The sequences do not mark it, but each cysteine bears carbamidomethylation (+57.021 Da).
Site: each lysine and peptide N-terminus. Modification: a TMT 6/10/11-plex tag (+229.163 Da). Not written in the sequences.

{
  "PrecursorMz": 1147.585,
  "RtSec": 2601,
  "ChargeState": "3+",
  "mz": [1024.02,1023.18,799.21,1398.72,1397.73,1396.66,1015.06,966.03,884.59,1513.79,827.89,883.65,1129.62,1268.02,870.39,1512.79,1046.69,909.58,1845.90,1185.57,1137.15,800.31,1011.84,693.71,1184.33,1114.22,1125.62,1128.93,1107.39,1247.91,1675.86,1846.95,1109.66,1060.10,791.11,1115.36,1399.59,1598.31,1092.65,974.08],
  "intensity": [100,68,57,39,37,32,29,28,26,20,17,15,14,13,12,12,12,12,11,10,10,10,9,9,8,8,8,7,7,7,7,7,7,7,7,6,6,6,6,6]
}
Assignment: AKPEGALQNNDGLYDPDCDESGLFK [90%]
Molecular formula: C141[13C]12H237N34[15N]3O50S; Calculated mass: 3439.7174 Da; Explained intensity: 32%; Cleavages seen: 7 of 24; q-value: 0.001; Protein's organism: Homo sapiens; Order taken from the database: A1-E4, G5-L7, Q8-D11, L13-D15, P16-D17, C18-D19, E20-K25
Fragment ions:
mz,ion
799.21,b_11(2+)
827.89,b_12(2+)
884.59,b_4
909.58,y_6
1023.18,b_15(2+)
1125.62,b_7
1128.93,b_17(2+)
1396.66,y_10

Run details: Sample source (organism): Homo sapiens. Conditions of this sample: material: cells (streptavidin-enriched proximity-labeled proteins); genotype: doxycycline-inducible AT1R-APEX overexpression; extract: biotin-streptavidin enrichment; method: TMT multiplexed labeling, Orbitrap. Peptides were generated by digestion with trypsin. Fragment ions were generated by CID. Low-resolution MS/MS; allow 0.5 m/z on fragment masses.